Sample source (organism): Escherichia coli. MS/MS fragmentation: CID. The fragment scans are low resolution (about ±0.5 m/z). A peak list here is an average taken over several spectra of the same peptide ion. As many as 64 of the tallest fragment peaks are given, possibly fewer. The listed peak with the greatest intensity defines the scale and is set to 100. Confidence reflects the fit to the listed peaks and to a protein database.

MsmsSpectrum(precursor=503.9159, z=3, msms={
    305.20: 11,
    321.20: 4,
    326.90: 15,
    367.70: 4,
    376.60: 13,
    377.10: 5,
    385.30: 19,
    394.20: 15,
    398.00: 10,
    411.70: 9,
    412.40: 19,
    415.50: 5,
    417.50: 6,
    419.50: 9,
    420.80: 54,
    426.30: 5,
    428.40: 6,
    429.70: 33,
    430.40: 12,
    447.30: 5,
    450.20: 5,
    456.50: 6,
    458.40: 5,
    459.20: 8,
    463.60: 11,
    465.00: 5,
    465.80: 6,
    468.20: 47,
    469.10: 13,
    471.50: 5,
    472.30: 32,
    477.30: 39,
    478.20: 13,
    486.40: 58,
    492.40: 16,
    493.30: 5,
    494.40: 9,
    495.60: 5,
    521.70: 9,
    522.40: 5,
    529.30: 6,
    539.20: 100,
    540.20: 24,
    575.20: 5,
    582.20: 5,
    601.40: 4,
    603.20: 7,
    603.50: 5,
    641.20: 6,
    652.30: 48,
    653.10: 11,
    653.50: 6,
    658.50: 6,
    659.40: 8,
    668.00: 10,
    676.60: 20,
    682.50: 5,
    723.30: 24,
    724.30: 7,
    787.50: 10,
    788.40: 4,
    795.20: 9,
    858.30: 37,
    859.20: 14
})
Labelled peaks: y5 539.20; b9(2+) 486.40; b8-H2O(2+) 420.80; y6 652.30; y4 468.20; b9-H2O(2+) 477.30; b8 858.30; b8(2+) 429.70; y7 723.30; y5 iso1 540.20; y12(2+) 676.60; b7-H2O(2+) 385.30; b7(2+) 394.20; b8 iso1 859.20; y4 iso1 469.10; y3 305.20; b10(2+) 521.70; y7 iso1 724.30; b6-H2O 641.20; y4-H2O 450.20; y8(2+) 426.30
Ranked matches: {"GTFHSEQAIAYGTK": "very strong, 99%"}
PTMs: none
Molecular formula: C67H100N18O22
Theoretical neutral mass: 1508.7260 Da
Share of listed intensity explained: 62%
Bonds covered: 7 of 13
Source protein: Succinate--CoA ligase [ADP-forming] subunit alpha (sucD, P0AGE9)
Order not shown by the fragments: G1-T2, F3-E6, G12-K14